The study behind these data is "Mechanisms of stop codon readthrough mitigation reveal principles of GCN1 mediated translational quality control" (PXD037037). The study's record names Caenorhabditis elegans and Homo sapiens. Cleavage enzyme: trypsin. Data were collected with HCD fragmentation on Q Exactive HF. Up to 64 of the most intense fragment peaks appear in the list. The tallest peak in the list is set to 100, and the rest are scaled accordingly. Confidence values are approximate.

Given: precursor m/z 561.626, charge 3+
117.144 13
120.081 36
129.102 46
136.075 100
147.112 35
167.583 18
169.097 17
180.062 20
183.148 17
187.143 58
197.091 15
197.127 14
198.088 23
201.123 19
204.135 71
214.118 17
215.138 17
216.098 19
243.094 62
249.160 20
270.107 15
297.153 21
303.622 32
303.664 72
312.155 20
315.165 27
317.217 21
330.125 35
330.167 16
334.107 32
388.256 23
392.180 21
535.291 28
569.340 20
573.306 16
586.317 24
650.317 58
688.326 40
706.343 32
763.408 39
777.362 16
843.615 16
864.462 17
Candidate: QSVYLDLTLDM[+15.9949]ALGK
Certainty: 99%
Alternatives: none
Molecular formula: C74H123N17O25S; Calculated monoisotopic mass: 1681.8597 Da; Intensity explained: 64%; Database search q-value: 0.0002; Protein match: Large ribosomal subunit protein uL1m (MRPL1, Q9BYD6); Protein positions: 119-133; Taxon: Homo sapiens; Observed mass: 1681.856 Da
Assigned peaks: 136.075 (imm Y) | 204.135 (y2) | 187.143 (internal LT-CO) | 650.317 (y6) | 129.102 (y1-H2O) | 688.326 (b6-H2O) | 763.408 (y7) | 147.112 (y1) | 334.107 (internal DM[+15.9949]A) | 706.343 (b6) | 535.291 (y5) | 315.165 (b3) | 586.317 (y6-CH4SO) | 198.088 (b2-H2O) | 388.256 (y4) | 297.153 (b3-H2O) | 317.217 (y3) | 392.180 (internal YLD) | 312.155 (internal DLT-H2O) | 216.098 (b2) | 864.462 (y8) | 215.138 (internal LT) | 573.306 (b5-H2O) | 330.167 (internal DLT) | 197.127 (internal LT-H2O)